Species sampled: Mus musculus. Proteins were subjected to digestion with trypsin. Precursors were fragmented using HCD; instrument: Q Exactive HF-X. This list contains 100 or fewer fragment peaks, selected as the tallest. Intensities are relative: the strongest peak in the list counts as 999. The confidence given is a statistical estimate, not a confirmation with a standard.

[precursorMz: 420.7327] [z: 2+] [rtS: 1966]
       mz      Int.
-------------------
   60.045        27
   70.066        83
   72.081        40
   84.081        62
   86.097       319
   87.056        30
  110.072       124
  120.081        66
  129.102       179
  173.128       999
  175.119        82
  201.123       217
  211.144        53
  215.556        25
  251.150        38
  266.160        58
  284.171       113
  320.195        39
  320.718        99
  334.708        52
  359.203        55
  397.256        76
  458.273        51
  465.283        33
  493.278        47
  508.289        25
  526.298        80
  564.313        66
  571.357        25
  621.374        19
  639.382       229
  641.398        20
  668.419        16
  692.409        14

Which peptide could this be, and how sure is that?
1. GDPLVPSR (confidence 99%)

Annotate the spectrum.
mz,ion
175.119,y1
359.203,y3
458.273,y4
571.357,y5
334.708,y6^2+
60.045,Imm-S
70.066,Imm-P
72.081,Imm-V
86.097,Imm-L/I